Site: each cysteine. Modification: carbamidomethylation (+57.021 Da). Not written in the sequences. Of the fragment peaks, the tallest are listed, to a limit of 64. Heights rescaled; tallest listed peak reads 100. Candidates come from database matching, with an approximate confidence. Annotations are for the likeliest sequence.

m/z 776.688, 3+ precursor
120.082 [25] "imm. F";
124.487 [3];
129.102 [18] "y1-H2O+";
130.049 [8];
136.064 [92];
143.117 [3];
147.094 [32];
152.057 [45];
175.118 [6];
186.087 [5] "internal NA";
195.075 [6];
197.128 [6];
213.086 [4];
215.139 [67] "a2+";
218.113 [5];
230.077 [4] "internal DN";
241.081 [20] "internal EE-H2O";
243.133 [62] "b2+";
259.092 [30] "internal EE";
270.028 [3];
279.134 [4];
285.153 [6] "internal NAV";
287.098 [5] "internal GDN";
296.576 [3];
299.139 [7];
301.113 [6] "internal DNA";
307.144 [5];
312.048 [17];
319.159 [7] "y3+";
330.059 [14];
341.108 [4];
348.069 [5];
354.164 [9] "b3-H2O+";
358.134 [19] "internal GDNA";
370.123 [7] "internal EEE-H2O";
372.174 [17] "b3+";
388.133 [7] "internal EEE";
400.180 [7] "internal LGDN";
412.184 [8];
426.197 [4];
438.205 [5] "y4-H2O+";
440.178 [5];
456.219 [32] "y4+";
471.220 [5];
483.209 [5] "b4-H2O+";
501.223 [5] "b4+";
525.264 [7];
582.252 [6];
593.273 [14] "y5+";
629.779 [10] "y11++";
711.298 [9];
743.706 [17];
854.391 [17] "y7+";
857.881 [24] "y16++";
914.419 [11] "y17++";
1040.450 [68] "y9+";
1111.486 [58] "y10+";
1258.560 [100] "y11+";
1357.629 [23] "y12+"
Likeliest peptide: IEEELGDNAVFAGENFHHGDK 0.99
PTMs: none
Chemical formula: C101H146N28O36
Monoisotopic mass: 2327.0455 Da
Bond coverage: 12 of 20
Source protein: Enolase 1 (ENO1, P00924)
Residues: 416-436
Taxon: Saccharomyces cerevisiae
Observed mass: 2327.042 Da
Order not fixed by the main ion series: I1-E2, G6-A9, G13-E14, N15-F16, G19-K21

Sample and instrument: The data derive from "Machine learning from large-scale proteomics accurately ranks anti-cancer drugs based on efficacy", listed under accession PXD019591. Sample species: Homo sapiens. Sample details: material: cancer cell line. Proteins were proteolysed with trypsin. The experiment used Q Exactive Plus as its mass spectrometer.